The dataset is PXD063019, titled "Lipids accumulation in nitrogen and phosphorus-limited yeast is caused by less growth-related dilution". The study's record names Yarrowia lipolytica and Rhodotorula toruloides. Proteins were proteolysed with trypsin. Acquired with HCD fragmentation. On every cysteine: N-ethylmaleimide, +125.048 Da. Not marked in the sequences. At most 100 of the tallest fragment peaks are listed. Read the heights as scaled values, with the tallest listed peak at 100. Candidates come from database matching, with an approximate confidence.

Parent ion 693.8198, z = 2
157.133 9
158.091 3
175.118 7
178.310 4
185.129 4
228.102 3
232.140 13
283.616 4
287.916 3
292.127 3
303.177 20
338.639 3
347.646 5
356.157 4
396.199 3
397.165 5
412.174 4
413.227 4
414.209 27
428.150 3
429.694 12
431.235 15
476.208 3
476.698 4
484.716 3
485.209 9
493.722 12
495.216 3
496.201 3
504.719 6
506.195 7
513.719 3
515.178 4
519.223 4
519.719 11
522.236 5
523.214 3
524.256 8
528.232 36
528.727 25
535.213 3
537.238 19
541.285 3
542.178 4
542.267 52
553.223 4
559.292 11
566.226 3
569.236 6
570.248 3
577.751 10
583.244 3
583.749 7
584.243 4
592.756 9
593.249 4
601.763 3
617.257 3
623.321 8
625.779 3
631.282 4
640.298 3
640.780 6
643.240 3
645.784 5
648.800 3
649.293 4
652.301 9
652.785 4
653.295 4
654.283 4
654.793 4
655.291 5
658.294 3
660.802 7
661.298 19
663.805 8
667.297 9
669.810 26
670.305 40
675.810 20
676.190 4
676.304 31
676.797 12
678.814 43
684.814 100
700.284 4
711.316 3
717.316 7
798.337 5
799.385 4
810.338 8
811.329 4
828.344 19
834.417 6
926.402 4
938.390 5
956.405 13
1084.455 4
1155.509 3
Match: not identified
Observed mass: 1385.625 Da